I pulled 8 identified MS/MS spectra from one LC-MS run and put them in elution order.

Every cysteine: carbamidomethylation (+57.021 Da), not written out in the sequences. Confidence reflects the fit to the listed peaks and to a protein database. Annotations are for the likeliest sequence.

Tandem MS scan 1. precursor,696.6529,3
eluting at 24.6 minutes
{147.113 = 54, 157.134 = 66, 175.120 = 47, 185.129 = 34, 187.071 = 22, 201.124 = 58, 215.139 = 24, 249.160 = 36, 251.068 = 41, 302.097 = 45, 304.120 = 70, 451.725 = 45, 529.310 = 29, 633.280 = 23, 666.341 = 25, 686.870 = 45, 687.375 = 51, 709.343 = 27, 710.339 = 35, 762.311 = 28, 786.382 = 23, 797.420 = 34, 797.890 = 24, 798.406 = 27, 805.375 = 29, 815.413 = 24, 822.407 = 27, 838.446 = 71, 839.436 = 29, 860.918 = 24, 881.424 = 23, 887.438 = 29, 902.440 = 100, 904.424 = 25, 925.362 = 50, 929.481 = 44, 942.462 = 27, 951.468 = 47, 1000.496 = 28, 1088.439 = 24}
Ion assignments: 147.113 = y_1, 929.481 = y_7, 1000.496 = y_8, 762.311 = b_7, 925.362 = b_8, 1088.439 = b_9, 797.420 = y_6-H2O, 798.406 = y_6-NH3
Assignment: SSSSHFEYYANTKEFYK [0.90]
Molecular formula: C96H130N22O31; Precursor mass error: +4.6 ppm; Matched intensity: 19%; Order not shown by the fragments: S1-E7, N11-Y16

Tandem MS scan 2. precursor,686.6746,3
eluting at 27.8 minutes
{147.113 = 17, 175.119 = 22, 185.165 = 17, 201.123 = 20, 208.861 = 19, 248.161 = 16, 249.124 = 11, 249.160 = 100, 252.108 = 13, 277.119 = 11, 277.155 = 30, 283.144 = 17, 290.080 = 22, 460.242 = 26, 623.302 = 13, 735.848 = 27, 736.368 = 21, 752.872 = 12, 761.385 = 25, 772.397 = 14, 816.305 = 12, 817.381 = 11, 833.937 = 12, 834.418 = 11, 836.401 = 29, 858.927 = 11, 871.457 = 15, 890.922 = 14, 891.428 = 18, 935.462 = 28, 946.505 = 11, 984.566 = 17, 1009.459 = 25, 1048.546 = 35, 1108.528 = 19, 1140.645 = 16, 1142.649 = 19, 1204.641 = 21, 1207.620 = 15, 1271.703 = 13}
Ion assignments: 175.119 = y_1, 761.385 = y_6, 736.368 = y_12^2, 252.108 = b_2
Assignment: NHYATPEINEKLDMLNR [0.90]
Molecular formula: C88H140N26O29S; Precursor mass error: +0.9 ppm; Matched intensity: 10%; Order not shown by the fragments: N1-H2, Y3-T5, P6-K11, L12-N16

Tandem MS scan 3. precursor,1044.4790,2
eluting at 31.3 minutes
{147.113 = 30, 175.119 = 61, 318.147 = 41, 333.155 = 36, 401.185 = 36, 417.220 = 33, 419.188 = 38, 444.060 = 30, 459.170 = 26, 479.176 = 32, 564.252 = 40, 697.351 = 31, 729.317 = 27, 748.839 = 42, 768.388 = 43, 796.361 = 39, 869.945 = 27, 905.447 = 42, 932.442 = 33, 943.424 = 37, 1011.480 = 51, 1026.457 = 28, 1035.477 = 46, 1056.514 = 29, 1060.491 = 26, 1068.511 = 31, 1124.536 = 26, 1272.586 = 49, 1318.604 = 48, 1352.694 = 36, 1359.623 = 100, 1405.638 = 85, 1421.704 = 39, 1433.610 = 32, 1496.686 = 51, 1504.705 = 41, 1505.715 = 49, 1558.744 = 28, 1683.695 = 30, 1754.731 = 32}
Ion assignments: 175.119 = y_1, 417.220 = y_4, 796.361 = y_7, 943.424 = y_8, 1056.514 = y_9, 1272.586 = y_11, 1359.623 = y_12, 1496.686 = y_13, 748.839 = y_13^2, 479.176 = b_4, 729.317 = b_6, 564.252 = b_10-H2O^2, 1035.477 = prec-H2O^2
Assignment: FDTDIHSSELFYTDANGR [0.90]
Molecular formula: C91H130N24O33; Precursor mass error: +9.7 ppm; Matched intensity: 37%; Order not shown by the fragments: F1-D4, S8-E9, Y12-D14, A15-G17

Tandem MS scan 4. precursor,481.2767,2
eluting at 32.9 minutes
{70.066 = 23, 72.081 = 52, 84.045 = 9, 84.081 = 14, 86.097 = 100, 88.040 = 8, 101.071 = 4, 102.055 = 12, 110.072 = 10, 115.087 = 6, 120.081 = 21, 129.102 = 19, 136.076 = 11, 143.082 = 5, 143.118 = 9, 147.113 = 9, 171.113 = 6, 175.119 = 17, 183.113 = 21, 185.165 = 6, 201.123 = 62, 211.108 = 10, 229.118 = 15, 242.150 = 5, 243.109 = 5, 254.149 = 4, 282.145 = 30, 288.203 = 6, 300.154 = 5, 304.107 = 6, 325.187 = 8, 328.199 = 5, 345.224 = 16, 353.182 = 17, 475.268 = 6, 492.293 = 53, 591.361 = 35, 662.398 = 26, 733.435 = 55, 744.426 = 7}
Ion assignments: 175.119 = y_1, 288.203 = y_2, 345.224 = y_3, 492.293 = y_4, 591.361 = y_5, 662.398 = y_6, 733.435 = y_7, 229.118 = b_2, 300.154 = b_3, 328.199 = y_3-NH3, 475.268 = y_4-NH3, 211.108 = b_2-H2O, 282.145 = b_3-H2O, 353.182 = b_4-H2O, 102.055 = a_1, 201.123 = a_2, 115.087 = internal AA-CO, 143.082 = internal AA, 143.118 = internal VA-CO, 171.113 = internal VA, 242.150 = internal VAA, 72.081 = immonium V, 84.045 = immonium E-H2O, 86.097 = immonium L/I, 120.081 = immonium F
Assignment: EVAAVFGLR [0.99]
Molecular formula: C44H72N12O12; Precursor mass error: -0.4 ppm; Matched intensity: 79%; Order not shown by the fragments: E1-V2

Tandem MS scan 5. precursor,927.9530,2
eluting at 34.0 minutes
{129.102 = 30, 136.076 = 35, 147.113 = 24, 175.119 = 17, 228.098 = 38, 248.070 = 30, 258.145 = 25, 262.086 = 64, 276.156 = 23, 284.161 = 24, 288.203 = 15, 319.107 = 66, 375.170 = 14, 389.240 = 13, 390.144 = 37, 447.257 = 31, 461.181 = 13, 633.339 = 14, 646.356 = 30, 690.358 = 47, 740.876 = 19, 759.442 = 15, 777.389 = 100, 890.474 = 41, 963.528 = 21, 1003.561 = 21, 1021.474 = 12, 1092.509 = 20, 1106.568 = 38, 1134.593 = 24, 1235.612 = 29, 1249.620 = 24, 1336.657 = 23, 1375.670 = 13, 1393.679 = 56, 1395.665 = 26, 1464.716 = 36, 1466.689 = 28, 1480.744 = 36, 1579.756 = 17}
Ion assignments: 147.113 = y_1, 276.156 = y_2, 389.240 = y_3, 1480.744 = y_12, 740.876 = y_12^2, 262.086 = b_2, 375.170 = b_3, 1579.756 = b_13, 129.102 = y_1-H2O, 258.145 = y_2-H2O
Assignment: TCIPSFREEFQAIEK [0.90]
Molecular formula: C82H127N21O26S; Precursor mass error: -3.6 ppm; Matched intensity: 22%; Order not shown by the fragments: T1-C2, P4-A12

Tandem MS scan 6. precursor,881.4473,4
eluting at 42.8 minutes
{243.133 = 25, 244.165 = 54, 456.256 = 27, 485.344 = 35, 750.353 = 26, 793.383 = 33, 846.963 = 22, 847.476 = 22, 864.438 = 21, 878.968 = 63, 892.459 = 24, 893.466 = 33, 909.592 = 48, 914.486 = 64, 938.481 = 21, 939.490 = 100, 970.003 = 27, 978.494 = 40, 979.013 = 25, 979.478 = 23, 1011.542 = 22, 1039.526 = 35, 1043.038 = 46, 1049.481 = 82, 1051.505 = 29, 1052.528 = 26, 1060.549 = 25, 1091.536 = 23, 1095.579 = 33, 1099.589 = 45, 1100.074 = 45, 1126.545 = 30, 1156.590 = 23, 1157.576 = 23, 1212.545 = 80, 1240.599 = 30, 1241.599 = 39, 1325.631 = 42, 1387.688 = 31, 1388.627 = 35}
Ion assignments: 244.165 = y_2, 485.344 = y_4, 878.968 = y_17^2, 914.486 = y_18^2, 1043.038 = y_20^2, 1099.589 = y_21^2, 750.353 = b_6, 1049.481 = b_9, 1212.545 = b_10, 1325.631 = b_11, 846.963 = y_17-CH4SO^2, 970.003 = y_19-NH3^2, 243.133 = internal IE
Assignment: LLYECAPMAYIIEQAGGM(ox)ASDGKQPVLDIKPK [0.90]
Molecular formula: C156H252N38O48S3; Precursor mass error: -0.2 ppm; Matched intensity: 41%; Order not shown by the fragments: L1-A6, P7-A9, E13-Q14, G16-D28, I29-K30, P31-K32

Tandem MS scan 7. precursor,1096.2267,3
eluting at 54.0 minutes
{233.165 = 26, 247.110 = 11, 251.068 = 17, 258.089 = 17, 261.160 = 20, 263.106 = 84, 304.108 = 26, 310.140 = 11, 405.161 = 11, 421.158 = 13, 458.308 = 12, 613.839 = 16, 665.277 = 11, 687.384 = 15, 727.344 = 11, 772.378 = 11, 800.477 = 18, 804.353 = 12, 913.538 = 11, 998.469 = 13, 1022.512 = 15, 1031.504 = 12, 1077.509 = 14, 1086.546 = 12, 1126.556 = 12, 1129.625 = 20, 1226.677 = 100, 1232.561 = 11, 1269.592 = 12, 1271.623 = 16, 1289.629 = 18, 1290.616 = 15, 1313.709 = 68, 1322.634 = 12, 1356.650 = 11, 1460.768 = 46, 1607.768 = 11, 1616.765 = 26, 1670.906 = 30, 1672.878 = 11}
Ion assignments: 458.308 = y_4, 687.384 = y_6, 800.477 = y_7, 913.538 = y_8, 1129.625 = y_10, 1226.677 = y_11, 613.839 = y_11^2, 1313.709 = y_12, 1460.768 = y_13, 1670.906 = y_15, 261.160 = b_2, 998.469 = b_8, 1126.556 = b_9, 1289.629 = b_10, 1616.765 = b_13, 1271.623 = b_10-H2O, 1022.512 = b_17-NH3^2, 233.165 = a_2
Assignment: FIIDGWHEKYPTEPLFSPSEILNDLVAR [0.90]
Molecular formula: C154H228N36O44; Precursor mass error: -3.9 ppm; Matched intensity: 57%; Order not shown by the fragments: F1-I2, I3-E8, P11-E13, P14-L15, S19-E20, N23-D24, L25-R28

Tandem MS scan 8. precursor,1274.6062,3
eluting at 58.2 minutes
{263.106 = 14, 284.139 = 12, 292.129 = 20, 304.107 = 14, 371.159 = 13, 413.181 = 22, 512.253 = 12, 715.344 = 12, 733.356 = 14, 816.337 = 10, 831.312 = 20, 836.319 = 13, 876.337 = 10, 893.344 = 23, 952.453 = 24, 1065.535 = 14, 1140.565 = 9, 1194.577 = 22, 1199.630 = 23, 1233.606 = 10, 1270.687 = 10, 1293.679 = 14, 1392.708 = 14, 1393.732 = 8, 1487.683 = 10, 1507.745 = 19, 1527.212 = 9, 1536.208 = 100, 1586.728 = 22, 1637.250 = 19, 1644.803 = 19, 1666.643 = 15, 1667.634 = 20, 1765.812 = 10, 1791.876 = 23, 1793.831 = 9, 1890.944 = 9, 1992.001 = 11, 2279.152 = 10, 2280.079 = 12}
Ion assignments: 952.453 = y_9, 1065.535 = y_10, 1194.577 = y_11, 1392.708 = y_13, 1507.745 = y_14, 1644.803 = y_15, 1791.876 = y_16, 1890.944 = y_17, 1992.001 = y_18, 2279.152 = y_20, 1487.683 = y_26^2, 1536.208 = y_27^2, 1586.728 = y_28^2, 1637.250 = y_29^2, 1765.812 = y_32^2, 292.129 = b_2, 1527.212 = y_27-H2O^2, 733.356 = b_7-H2O
Assignment: YQGSLTTPGCYESVTWTVFHDVVEISSSQVSAMR [0.90]
Molecular formula: C167H253N43O56S2; Precursor mass error: +6.7 ppm; Matched intensity: 55%; Order not shown by the fragments: Y1-Q2, G3-L5, G9-V14, T15-W16, S26-R34

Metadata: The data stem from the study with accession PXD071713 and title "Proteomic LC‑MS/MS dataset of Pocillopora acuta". Organism of origin: Pocillopora acuta. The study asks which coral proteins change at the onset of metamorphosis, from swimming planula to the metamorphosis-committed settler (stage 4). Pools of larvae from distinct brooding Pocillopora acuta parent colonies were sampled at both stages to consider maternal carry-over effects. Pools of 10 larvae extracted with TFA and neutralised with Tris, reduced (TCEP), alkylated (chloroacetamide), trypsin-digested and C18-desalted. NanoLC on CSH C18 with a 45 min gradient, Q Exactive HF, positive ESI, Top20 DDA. Sample details: material: whole larvae (pool of 10); time: planula larva. The proteins had been digested by trypsin. The fragmentation method was HCD, and the measurements were made on Q Exactive HF.